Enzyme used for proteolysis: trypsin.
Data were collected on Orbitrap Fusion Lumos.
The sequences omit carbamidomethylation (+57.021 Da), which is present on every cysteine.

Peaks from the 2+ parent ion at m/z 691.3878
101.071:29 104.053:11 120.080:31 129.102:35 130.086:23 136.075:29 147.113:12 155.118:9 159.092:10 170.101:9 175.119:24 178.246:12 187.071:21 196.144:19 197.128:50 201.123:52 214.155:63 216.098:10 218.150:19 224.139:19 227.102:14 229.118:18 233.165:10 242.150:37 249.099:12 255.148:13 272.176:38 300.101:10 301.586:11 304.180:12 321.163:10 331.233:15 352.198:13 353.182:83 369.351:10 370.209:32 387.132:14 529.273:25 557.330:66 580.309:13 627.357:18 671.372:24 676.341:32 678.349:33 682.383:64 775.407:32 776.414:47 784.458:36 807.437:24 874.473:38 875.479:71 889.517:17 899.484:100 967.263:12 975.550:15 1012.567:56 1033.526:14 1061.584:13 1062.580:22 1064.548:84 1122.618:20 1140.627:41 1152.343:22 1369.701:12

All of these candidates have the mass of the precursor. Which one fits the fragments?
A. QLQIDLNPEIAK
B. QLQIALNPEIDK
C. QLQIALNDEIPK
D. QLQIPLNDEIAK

Answer: A (QLQIDLNPEIAK).

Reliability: firm, 99%
Peak annotations: 101.071 [a1], 129.102 [y1-H2O], 130.086 [y1-NH3], 147.113 [y1], 201.123 [y2-NH3], 214.155 [a2], 218.150 [y2], 224.139 [b2-H2O], 227.102 [internal PE], 229.118 [internal ID], 242.150 [b2], 331.233 [y3], 352.198 [b3-H2O], 353.182 [b3-NH3], 370.209 [b3], 557.330 [y5], 580.309 [b5-H2O], 627.357 [y11^2], 671.372 [y6], 682.383 [prec-H2O^2], 784.458 [y7], 807.437 [b7-H2O], 899.484 [y8], 1012.567 [y9], 1033.526 [b9-H2O], 1122.618 [y10-H2O], 1140.627 [y10]